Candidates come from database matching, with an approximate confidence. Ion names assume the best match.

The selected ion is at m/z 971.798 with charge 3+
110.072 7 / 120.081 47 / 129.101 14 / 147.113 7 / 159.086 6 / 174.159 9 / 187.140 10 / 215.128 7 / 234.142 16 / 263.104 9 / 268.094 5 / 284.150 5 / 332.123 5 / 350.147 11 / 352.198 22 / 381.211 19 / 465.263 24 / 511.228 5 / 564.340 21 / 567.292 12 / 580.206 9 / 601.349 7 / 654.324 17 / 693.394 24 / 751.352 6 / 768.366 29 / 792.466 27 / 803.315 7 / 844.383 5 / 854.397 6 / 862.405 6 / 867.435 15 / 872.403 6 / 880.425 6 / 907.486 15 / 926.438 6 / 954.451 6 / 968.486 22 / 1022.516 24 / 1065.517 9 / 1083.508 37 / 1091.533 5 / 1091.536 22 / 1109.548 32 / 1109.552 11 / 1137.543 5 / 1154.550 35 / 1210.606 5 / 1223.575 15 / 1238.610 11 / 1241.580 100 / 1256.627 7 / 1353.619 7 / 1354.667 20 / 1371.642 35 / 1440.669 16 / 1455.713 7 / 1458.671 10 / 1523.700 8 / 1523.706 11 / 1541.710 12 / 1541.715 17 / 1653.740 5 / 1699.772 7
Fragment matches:
1241.580  y11
120.081  immonium F
1083.508  y9
1154.550  y10
1371.642  b12
1109.548  b10
768.366  y6
792.466  b7
693.394  b6
1022.516  b9
352.198  b3
968.486  y8
1091.536  b10-H2O
1354.667  y12
381.211  y3
654.324  y5
234.142  y2
1440.669  b13-H2O
867.435  y7
1223.575  y11-H2O
907.486  b8
129.101  y1-H2O
1541.710  b14-H2O
567.292  y4
1238.610  b11-H2O
1458.671  b13
263.104  FD internal
1353.619  b12-H2O
110.072  immonium H
1256.627  b11
1455.713  y13
147.113  y1
880.425  b16 2+
284.150  y4 2+
Candidate sequences:
1. TIHIVEVDDSFDSTISADTVNSWFSK (99%)
Modified residues: none
Cleavages seen: 21 of 25
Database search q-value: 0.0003
Measured neutral mass: 2912.372 Da
Residues the ladder does not order: T1-H3, I4-E6

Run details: For digestion, trypsin was used.